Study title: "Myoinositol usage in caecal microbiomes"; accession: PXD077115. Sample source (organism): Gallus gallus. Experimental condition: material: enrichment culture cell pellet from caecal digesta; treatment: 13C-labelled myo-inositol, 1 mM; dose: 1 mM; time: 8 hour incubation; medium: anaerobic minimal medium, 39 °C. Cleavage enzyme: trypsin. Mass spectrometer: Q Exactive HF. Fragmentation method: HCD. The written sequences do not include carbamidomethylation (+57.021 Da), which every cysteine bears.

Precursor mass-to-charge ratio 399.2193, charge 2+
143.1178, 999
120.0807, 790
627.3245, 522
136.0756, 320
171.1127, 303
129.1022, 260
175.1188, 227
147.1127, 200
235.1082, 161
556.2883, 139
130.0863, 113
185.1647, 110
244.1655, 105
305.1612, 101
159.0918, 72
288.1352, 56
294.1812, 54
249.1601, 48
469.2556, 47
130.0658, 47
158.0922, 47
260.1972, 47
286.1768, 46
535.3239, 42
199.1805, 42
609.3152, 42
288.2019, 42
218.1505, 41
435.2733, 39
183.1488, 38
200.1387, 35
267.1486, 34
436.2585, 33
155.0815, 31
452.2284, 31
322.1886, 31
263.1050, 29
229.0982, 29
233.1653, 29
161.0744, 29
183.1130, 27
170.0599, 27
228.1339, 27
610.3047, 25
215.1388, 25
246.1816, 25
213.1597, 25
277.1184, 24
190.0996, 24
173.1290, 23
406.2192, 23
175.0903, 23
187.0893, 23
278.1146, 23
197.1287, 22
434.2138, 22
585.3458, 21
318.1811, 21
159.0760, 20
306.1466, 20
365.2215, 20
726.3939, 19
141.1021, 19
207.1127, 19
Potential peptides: {"AVASFFR": "99%"}
Chemical formula: C38H56N10O9
Matched intensity: 60%
Bonds covered: 6 of 6
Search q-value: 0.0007
Taxon: Gallus gallus
Measured neutral mass: 796.424 Da
Residues whose order the peaks leave open: none
Explained peaks: 143.1178 -> a2+; 120.0807 -> immonium F; 627.3245 -> y5+; 171.1127 -> b2+; 175.1188 -> y1+; 235.1082 -> int. SF; 556.2883 -> y4+; 305.1612 -> y2-NH3+; 288.1352 -> int. ASF-H2O; 469.2556 -> y3+; 158.0922 -> y1-NH3+; 609.3152 -> y5-H2O+; 452.2284 -> y3-NH3+; 322.1886 -> y2+; 159.0760 -> int. AS; 306.1466 -> int. ASF; 726.3939 -> y6+; 207.1127 -> int. SF-CO